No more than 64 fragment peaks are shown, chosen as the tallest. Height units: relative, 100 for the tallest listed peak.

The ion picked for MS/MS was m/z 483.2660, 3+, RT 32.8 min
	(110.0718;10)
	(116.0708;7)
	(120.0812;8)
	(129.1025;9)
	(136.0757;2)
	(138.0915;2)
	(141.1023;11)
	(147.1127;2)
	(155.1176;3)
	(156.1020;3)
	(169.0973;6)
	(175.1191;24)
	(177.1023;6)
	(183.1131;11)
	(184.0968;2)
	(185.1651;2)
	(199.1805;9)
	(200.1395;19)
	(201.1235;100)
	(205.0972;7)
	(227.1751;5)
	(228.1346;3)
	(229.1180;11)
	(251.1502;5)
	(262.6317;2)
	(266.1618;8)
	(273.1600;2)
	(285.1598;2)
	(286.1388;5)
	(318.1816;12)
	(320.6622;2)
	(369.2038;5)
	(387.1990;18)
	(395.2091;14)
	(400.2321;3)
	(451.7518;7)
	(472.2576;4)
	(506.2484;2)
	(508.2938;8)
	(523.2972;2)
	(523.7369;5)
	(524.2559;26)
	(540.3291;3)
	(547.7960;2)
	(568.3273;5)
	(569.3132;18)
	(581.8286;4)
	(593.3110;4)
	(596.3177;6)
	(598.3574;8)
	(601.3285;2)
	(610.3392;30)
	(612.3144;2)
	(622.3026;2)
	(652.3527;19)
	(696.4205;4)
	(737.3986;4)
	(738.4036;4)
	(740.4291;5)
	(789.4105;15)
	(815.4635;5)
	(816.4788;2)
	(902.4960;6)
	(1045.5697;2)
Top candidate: DLGFLLHKHPDR (almost certain, 99%)
PTMs: none
Elemental formula: C66H102N20O17
Intensity explained: 67%
Cleavages seen: 9 of 11
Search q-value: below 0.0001
Protein's organism: Frankia alni
Observed mass: 1446.776 Da
Order taken from the database: D1-L2, P10-D11
What each peak is:
175.1191,y1
387.1990,y3
524.2559,y4
262.6317,y4++
652.3527,y5
789.4105,y6
395.2091,y6++
902.4960,y7
451.7518,y7++
508.2938,y8++
581.8286,y9++
610.3392,y10++
229.1180,b2
286.1388,b3
506.2484,y4-H2O
601.3285,y10-H2O++
201.1235,a2
177.1023,int. GF-CO
199.1805,int. LL-CO
205.0972,int. GF
227.1751,int. LL
251.1502,int. LH
266.1618,int. HK
318.1816,int. LGF
110.0718,Imm-H
120.0812,Imm-F

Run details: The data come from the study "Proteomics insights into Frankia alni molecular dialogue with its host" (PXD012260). The sample comes from Frankia alni ACN14a. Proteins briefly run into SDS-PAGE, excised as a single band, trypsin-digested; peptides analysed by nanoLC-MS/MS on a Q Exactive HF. The sample: strain: ACN14a. The protease here was trypsin.